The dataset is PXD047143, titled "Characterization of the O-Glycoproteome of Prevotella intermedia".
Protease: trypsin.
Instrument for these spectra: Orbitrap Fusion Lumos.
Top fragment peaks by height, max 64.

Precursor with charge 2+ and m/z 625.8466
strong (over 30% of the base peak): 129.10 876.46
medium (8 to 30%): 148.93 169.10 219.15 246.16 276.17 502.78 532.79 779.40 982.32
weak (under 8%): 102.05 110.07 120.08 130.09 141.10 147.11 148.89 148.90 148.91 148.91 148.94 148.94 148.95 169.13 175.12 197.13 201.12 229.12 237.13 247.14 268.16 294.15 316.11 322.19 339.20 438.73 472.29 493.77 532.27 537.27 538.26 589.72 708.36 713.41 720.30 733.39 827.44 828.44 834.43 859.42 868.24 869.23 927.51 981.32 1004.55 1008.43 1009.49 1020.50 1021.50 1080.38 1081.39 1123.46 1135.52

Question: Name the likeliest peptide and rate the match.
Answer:
1. VFKPAGIYEAR (confidence 0.99)

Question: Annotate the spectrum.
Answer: 175.12: y1, 246.16: y2, 538.26: y4, 708.36: y6, 779.40: y7, 876.46: y8, 438.73: y8++, 1004.55: y9, 502.78: y9++, 247.14: b2, 472.29: b4, 859.42: y8-NH3, 493.77: y9-H2O++, 219.15: a2, 339.20: internal-PAGI, 102.05: E immonium, 120.08: F immonium

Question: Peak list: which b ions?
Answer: b2 and b4.

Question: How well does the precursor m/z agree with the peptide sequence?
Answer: The expected m/z is 625.8482, making the error -2.6 ppm.

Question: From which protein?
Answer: Peptidase (CLI71_03815, A0A2A6EGU5), residues 95 to 105 (other genes whose proteins hold it: 12).

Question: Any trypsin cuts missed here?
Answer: None were missed.